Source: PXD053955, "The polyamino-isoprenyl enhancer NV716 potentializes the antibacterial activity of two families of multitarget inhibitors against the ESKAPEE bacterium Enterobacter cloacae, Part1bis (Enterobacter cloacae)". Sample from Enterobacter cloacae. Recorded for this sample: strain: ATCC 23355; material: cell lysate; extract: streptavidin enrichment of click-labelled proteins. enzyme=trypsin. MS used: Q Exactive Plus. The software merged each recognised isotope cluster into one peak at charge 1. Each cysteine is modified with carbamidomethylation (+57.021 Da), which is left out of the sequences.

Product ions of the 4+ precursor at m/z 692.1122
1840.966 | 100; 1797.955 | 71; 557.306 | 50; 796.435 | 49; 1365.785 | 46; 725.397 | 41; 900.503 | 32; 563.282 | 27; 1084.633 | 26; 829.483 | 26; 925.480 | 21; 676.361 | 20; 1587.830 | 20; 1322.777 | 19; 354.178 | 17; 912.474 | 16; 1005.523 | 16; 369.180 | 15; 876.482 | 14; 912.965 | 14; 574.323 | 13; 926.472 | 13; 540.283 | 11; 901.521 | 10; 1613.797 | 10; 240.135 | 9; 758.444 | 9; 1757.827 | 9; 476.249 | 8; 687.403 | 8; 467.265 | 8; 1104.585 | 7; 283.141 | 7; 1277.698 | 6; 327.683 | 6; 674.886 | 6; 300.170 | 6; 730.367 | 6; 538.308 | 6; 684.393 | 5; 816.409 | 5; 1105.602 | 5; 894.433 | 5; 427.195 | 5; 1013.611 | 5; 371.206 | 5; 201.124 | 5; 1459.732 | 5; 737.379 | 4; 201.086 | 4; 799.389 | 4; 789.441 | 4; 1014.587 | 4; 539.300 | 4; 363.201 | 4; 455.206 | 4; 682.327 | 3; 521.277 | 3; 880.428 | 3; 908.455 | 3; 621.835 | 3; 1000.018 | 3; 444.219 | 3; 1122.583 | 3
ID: KNSNLPAAEPLKM(+15.99)NHVESLLSSNQK
P(correct): 0.98
Other contenders: nothing close
Precursor error: +0.7 ppm
Cleavages seen: 13 of 24
Order not fixed by the main ion series: K1-N4, P10-H15, S22-K25
Interpreted peaks:
  201.086 AE internal
  201.124 SL internal
  240.135 PAA internal
  327.683 b6++
  363.201 b7++
  369.180 PAAE internal
  371.206 y3-H2O
  427.195 b4-NH3
  444.219 b4
  476.249 y4
  539.300 b5-H2O
  540.283 b5-NH3
  557.306 b5
  563.282 y5
  676.361 y6
  725.397 b7
  737.379 PLKM(+15.99)NH internal
  789.441 y7
  796.435 b8
  876.482 y8
  908.455 b9-NH3
  912.474 y16-NH3++
  925.480 b9
  1005.523 y9
  1104.585 y10
  1613.797 y14-NH3
  1840.966 y16